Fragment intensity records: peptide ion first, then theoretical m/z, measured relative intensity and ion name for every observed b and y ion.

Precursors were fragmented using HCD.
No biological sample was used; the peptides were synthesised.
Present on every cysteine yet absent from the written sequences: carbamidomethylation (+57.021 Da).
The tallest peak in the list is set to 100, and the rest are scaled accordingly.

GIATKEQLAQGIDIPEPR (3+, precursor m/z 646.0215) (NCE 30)
m/z=1097.595, I=9 "b11"; m/z=1095.579, I=6 "y10"; m/z=1024.542, I=16 "y9"; m/z=912.515, I=16 "b9"; m/z=896.484, I=51 "y8"; m/z=883.476, I=7 "y16 2+"
m/z=841.478, I=17 "b8"; m/z=839.462, I=12 "y7"; m/z=728.394, I=29 "b7"; m/z=726.378, I=68 "y6"; m/z=611.351, I=49 "y5"; m/z=600.335, I=8 "b6"
m/z=549.301, I=9 "b11 2+"; m/z=512.775, I=5 "y9 2+"; m/z=498.267, I=100 "y4"; m/z=471.293, I=3 "b5"; m/z=456.761, I=4 "b9 2+"; m/z=421.243, I=5 "b8 2+"
m/z=401.214, I=4 "y3"; m/z=343.198, I=7 "b4"; m/z=272.172, I=45 "y2"; m/z=249.637, I=15 "y4 2+"; m/z=242.150, I=18 "b3"; m/z=175.119, I=12 "y1"
m/z=171.113, I=27 "b2"

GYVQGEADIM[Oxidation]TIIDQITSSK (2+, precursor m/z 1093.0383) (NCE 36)
m/z=1737.858, I=5 "y16"; m/z=1551.793, I=3 "y14"; m/z=1480.756, I=4 "y13"; m/z=1252.645, I=11 "y11"; m/z=1105.610, I=21 "y10"; m/z=1004.562, I=21 "y9"
m/z=891.478, I=57 "y8"; m/z=778.394, I=59 "y7"; m/z=663.367, I=33 "y6"; m/z=553.309, I=8 "y10 2+"; m/z=535.309, I=29 "y5"; m/z=448.219, I=2 "b4"
m/z=422.225, I=83 "y4"; m/z=321.177, I=41 "y3"; m/z=320.160, I=33 "b3"; m/z=234.145, I=26 "y2"; m/z=221.092, I=100 "b2"; m/z=147.113, I=13 "y1"

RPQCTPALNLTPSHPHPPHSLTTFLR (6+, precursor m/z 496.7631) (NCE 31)
m/z=1402.759, I=3 "y12"; m/z=1168.647, I=20 "y10"; m/z=1071.595, I=8 "y9"; m/z=1038.515, I=10 "b9"; m/z=974.542, I=4 "y8"; m/z=924.472, I=6 "b8"
m/z=912.979, I=7 "y16 2+"; m/z=862.455, I=20 "y15 2+"; m/z=837.483, I=17 "y7"; m/z=813.929, I=4 "y14 2+"; m/z=811.388, I=19 "b7"; m/z=770.413, I=6 "y13 2+"
m/z=750.451, I=12 "y6"; m/z=722.392, I=3 "y19 3+"; m/z=701.883, I=31 "y12 2+"; m/z=653.357, I=10 "y11 2+"; m/z=643.298, I=21 "b5"; m/z=637.367, I=28 "y5"
m/z=608.988, I=14 "y16 3+"; m/z=584.827, I=100 "y10 2+"; m/z=576.303, I=28 "b10 2+"; m/z=575.306, I=75 "y15 3+"; m/z=542.955, I=6 "y14 3+"; m/z=542.250, I=21 "b4"
m/z=536.319, I=21 "y4"; m/z=519.761, I=15 "b9 2+"; m/z=513.944, I=17 "y13 3+"; m/z=487.775, I=19 "y8 2+"; m/z=468.258, I=4 "y12 3+"; m/z=462.740, I=10 "b8 2+"
m/z=435.271, I=11 "y3"; m/z=406.198, I=7 "b7 2+"; m/z=382.220, I=39 "b3"; m/z=370.679, I=5 "b6 2+"; m/z=322.153, I=19 "b5 2+"; m/z=288.203, I=8 "y2"
m/z=271.629, I=8 "b4 2+"; m/z=268.663, I=2 "y4 2+"; m/z=254.161, I=60 "b2"; m/z=191.614, I=5 "b3 2+"; m/z=175.119, I=15 "y1"

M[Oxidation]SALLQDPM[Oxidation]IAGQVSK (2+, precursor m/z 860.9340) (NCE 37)
m/z=1302.672, I=3 "y12"; m/z=1189.588, I=2 "y11"; m/z=1061.530, I=5 "y10"; m/z=946.503, I=21 "y9"; m/z=849.450, I=1 "y8"; m/z=775.365, I=2 "b7"
m/z=702.414, I=9 "y7"; m/z=589.330, I=24 "y6"; m/z=532.280, I=4 "b5"; m/z=518.293, I=26 "y5"; m/z=473.755, I=2 "y9 2+"; m/z=461.272, I=4 "y4"
m/z=419.196, I=21 "b4"; m/z=333.213, I=9 "y3"; m/z=306.112, I=83 "b3"; m/z=235.075, I=100 "b2"; m/z=234.145, I=16 "y2"; m/z=147.113, I=5 "y1"

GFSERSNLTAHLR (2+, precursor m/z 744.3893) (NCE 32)
m/z=1313.660, I=25 "b12"; m/z=1200.576, I=26 "b11"; m/z=1063.517, I=41 "b10"; m/z=911.506, I=48 "y8"; m/z=657.333, I=38 "b12 2+"; m/z=600.791, I=34 "b11 2+"
m/z=597.347, I=32 "y5"; m/z=534.307, I=44 "y9 2+"; m/z=425.262, I=23 "y3"; m/z=175.119, I=100 "y1"

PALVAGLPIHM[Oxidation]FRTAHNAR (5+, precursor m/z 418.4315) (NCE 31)
m/z=733.875, I=16 "y12 2+"; m/z=685.349, I=28 "y11 2+"; m/z=669.343, I=7 "y6"; m/z=628.807, I=100 "y10 2+"; m/z=622.392, I=4 "b7"; m/z=569.967, I=4 "y15 3+"
m/z=568.295, I=4 "y5"; m/z=560.277, I=38 "y9 2+"; m/z=509.308, I=54 "b6"; m/z=497.258, I=8 "y4"; m/z=489.586, I=77 "y12 3+"; m/z=486.760, I=29 "y8 2+"
m/z=457.235, I=30 "y11 3+"; m/z=452.287, I=10 "b5"; m/z=419.540, I=98 "y10 3+"; m/z=413.226, I=4 "y7 2+"; m/z=381.250, I=22 "b4"; m/z=360.199, I=16 "y3"
m/z=282.181, I=38 "b3"; m/z=249.133, I=4 "y4 2+"; m/z=246.156, I=7 "y2"; m/z=175.119, I=17 "y1"; m/z=169.097, I=33 "b2"

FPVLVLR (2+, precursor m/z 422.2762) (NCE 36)
m/z=696.477, I=23 "y6"; m/z=599.424, I=75 "y5"; m/z=500.355, I=100 "y4"; m/z=457.281, I=1 "b4"; m/z=387.271, I=21 "y3"; m/z=348.742, I=7 "y6 2+"
m/z=344.197, I=1 "b3"; m/z=288.203, I=7 "y2"; m/z=245.128, I=9 "b2"; m/z=175.119, I=29 "y1"

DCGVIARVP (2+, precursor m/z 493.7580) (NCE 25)
m/z=871.445, I=15 "b8"; m/z=772.377, I=6 "b7"; m/z=711.451, I=89 "y7"; m/z=654.430, I=18 "y6"; m/z=555.361, I=100 "y5"; m/z=545.239, I=3 "b5"
m/z=442.277, I=39 "y4"; m/z=436.245, I=5 "y8 2+"; m/z=432.155, I=23 "b4"; m/z=386.692, I=11 "b7 2+"; m/z=371.240, I=7 "y3"; m/z=333.086, I=39 "b3"
m/z=276.065, I=40 "b2"; m/z=215.139, I=3 "y2"; m/z=116.071, I=13 "y1"

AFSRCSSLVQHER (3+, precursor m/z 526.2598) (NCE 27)
m/z=1136.552, I=6 "b10"; m/z=1008.493, I=15 "b9"; m/z=909.425, I=64 "b8"; m/z=868.464, I=3 "y7"; m/z=796.341, I=32 "b7"; m/z=781.432, I=9 "y6"
m/z=753.368, I=11 "y12 2+"; m/z=709.309, I=5 "b6"; m/z=701.830, I=8 "b12 2+"; m/z=679.833, I=50 "y11 2+"; m/z=668.347, I=48 "y5"; m/z=637.309, I=6 "b11 2+"
m/z=622.277, I=1 "b5"; m/z=569.279, I=100 "y4"; m/z=568.779, I=2 "b10 2+"; m/z=558.267, I=1 "y9 2+"; m/z=504.750, I=8 "b9 2+"; m/z=478.251, I=1 "y8 2+"
m/z=462.246, I=1 "b4"; m/z=455.216, I=12 "b8 2+"; m/z=441.220, I=72 "y3"; m/z=434.735, I=3 "y7 2+"; m/z=398.674, I=8 "b7 2+"; m/z=391.219, I=9 "y6 2+"
m/z=355.158, I=1 "b6 2+"; m/z=334.677, I=27 "y5 2+"; m/z=304.162, I=12 "y2"; m/z=285.143, I=10 "y4 2+"; m/z=221.114, I=8 "y3 2+"; m/z=219.113, I=6 "b2"
m/z=175.119, I=10 "y1"

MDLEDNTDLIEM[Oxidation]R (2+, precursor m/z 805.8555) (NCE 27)
m/z=1251.552, I=56 "y10"; m/z=1122.510, I=94 "y9"; m/z=1007.483, I=37 "y8"; m/z=893.440, I=46 "y7"; m/z=792.392, I=59 "y6"; m/z=677.365, I=36 "y5"
m/z=564.281, I=37 "y4"; m/z=489.201, I=21 "b4"; m/z=451.197, I=100 "y3"; m/z=360.159, I=53 "b3"; m/z=322.154, I=29 "y2"; m/z=247.075, I=75 "b2"
m/z=175.119, I=51 "y1"